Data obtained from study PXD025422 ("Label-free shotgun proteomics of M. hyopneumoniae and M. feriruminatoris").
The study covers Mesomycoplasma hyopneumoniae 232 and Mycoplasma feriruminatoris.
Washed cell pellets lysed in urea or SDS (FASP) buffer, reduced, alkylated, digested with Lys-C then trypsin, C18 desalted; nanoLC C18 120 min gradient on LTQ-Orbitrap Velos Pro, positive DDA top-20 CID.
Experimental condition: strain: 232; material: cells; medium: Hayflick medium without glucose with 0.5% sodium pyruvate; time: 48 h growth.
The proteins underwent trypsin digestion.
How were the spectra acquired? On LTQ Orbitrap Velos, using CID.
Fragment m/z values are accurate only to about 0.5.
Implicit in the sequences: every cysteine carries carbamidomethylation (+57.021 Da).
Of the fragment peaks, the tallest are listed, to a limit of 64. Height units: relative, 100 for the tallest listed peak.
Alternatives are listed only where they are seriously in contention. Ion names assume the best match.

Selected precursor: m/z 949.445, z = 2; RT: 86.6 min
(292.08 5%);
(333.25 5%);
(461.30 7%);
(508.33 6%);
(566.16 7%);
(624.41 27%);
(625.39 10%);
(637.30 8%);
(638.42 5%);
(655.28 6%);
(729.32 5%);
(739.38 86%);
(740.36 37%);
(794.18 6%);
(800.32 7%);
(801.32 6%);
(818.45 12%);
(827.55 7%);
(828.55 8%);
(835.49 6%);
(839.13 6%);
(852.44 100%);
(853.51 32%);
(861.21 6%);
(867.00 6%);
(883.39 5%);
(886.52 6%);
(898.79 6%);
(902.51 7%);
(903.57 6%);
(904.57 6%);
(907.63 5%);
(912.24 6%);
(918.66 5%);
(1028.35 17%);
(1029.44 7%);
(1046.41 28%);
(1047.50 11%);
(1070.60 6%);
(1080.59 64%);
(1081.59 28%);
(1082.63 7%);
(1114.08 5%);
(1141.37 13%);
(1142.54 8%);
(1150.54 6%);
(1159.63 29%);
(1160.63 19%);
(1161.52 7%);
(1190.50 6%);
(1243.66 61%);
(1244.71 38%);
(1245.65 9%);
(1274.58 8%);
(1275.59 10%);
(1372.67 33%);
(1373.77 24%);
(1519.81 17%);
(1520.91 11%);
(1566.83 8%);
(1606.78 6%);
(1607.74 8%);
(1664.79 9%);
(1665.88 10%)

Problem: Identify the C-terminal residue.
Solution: Lysine, symbol K.

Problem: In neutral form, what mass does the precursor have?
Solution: 1896.875 Da, i.e. (m/z − 1.00728) × 2.

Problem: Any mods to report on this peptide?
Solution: No, none.

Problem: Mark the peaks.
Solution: 333.25 is y3 +VSK, 461.30 is y4 +Q, 624.41 is y5 +Y, 739.38 is y6 +D, 852.44 is y7 +I, 1080.59 is y9 +EV, 1243.66 is y10 +Y, 1372.67 is y11 +E, 1519.81 is y12 +F, 1606.78 is y13 +S, 292.08 is b3 +GYA, 655.28 is b6 +SFE, 818.45 is b7 +Y, 1046.41 is b9 +EV, 1159.63 is b10 +I, 1274.58 is b11 +D, 1664.79 is b14 +YQV, 835.49 is y7-NH3, 508.33 is b5-H2O, 637.30 is b6-H2O, 800.32 is b7-H2O, 1028.35 is b9-H2O, 625.39 is y5 isotope, 740.36 is y6 isotope, 853.51 is y7 isotope, 1029.44 is b9-H2O isotope, 1047.50 is b9 isotope, 1081.59 is y9 isotope, 1160.63 is b10 isotope, 1244.71 is y10 isotope, 1373.77 is y11 isotope, 1520.91 is y12 isotope, 1665.88 is b14 isotope

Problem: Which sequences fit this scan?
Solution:
1) GYASFEYEVIDYQVSK (confidence 99%)